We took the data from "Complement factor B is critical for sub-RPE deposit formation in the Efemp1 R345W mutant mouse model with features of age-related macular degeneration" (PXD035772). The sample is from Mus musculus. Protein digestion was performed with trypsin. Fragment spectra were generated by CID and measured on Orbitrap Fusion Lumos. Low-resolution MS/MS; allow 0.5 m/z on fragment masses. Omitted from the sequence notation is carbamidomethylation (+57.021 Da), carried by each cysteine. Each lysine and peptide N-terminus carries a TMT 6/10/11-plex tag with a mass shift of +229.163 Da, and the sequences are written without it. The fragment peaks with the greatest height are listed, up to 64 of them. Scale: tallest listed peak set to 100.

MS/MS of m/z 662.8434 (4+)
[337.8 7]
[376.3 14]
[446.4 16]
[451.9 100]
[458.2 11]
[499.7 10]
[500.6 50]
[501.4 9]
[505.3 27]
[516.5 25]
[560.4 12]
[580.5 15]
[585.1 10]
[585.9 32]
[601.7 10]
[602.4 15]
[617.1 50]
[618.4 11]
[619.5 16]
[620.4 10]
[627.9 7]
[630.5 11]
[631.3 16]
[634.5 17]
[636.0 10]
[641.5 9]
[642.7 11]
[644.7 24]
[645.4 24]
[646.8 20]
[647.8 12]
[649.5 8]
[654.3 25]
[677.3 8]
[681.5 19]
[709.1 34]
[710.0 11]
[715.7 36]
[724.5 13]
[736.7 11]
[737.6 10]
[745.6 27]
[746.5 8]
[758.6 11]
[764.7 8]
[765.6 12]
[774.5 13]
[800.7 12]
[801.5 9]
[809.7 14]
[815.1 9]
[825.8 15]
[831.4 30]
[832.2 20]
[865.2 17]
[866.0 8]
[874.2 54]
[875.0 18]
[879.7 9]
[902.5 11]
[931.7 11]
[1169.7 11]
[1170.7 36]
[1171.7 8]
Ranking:
  RSSNLDEQQELVERDDEK [firm]
Elemental formula: C103[13C]8H184N30[15N]2O42
Calculated mass: 2647.3455 Da
Matched intensity: 47%
Bond coverage: 13 of 17
Interpreted peaks: 337.8 -> b4^2, 376.3 -> y1, 446.4 -> y5^2, 451.9 -> b6^2, 505.3 -> y2, 516.5 -> b7^2, 560.4 -> b3, 580.5 -> b8^2, 602.4 -> y3-18, 617.1 -> y8^2, 644.7 -> b9^2, 681.5 -> y9^2, 709.1 -> b10^2, 715.7 -> b16^3, 745.6 -> y10^2, 765.6 -> b11^2, 809.7 -> y11^2, 815.1 -> b12^2, 874.2 -> y12^2, 879.7 -> b13^2, 902.5 -> b6, 931.7 -> y13^2